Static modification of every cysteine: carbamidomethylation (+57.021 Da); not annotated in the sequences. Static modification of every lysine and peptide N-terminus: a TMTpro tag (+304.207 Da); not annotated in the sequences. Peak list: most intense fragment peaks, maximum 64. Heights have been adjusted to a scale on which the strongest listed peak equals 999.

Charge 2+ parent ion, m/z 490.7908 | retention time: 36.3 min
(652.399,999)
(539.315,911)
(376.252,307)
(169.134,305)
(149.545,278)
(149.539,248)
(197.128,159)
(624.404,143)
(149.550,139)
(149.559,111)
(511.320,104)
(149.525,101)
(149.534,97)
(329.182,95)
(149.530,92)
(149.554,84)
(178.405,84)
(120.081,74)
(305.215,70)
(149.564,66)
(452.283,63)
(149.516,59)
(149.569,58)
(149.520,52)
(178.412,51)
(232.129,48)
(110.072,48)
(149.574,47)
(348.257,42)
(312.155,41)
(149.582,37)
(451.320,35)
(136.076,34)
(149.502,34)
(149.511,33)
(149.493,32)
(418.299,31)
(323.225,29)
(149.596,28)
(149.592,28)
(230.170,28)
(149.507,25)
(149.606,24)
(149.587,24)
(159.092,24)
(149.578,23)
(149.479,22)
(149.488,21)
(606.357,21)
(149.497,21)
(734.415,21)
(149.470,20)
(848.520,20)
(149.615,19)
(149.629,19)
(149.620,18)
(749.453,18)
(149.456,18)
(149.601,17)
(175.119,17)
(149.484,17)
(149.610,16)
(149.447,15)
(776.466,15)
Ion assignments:
- y3, 232.129
- y4, 329.182
- b1, 452.283
- b2, 539.315
- b3, 652.399
- b4, 749.453
- a2, 511.320
- a3, 624.404
- Imm-F, 120.081
- whole tag, 305.215
Match: FSLPAAA - 70% / other - 30%

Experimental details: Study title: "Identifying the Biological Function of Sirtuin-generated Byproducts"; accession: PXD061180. Taxonomy: Homo sapiens. Experimental condition: strain: HCT116; material: cell lysate; extract: soluble fraction after 48-58 °C heat gradient; multiplexed treatments: water control, O-acetyl-ADP-ribose, ADP-ribose, nicotinamide, NAD, AMP (1 mM each). The digest was prepared with trypsin. Instrument: Orbitrap Fusion Lumos, HCD.